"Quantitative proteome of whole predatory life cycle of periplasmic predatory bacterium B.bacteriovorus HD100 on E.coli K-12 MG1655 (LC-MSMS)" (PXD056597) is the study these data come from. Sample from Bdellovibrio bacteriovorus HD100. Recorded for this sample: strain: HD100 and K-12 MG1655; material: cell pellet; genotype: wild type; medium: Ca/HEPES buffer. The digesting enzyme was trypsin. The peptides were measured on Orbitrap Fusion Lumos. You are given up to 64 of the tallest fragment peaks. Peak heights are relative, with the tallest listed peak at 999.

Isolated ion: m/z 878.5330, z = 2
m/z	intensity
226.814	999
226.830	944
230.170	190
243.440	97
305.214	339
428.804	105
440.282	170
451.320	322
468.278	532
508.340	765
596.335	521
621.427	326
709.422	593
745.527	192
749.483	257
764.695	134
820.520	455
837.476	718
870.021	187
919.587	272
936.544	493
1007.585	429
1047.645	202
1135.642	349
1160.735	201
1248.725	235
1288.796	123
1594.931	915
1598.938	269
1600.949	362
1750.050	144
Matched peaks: y1 +K[+304.2071] 451.320 | y2 +G 508.340 | y3 +L 621.427 | y4 +Q 749.483 | y5 +A 820.520 | y6 +V 919.587 | y7 +Q 1047.645 | y8 +L 1160.735 | y9 +Q 1288.796 | b1 +[+304.2071]-Y 468.278 | b2 +Q 596.335 | b3 +L 709.422 | b4 +Q 837.476 | b5 +V 936.544 | b6 +A 1007.585 | b7 +Q 1135.642 | b8 +L 1248.725 | a1 440.282 | p-NH3++ 870.021 | cleaved tag 305.214
Sequences that fit:
1. [+304.2071]-YQLQVAQLGK[+304.2071] (99%)
Formula: C68[13C]14H136N16[15N]4O21; Calculated mass: 1755.0540 Da; Cleavages seen: 9 of 9; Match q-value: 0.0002; Precursor neutral mass: 1755.051 Da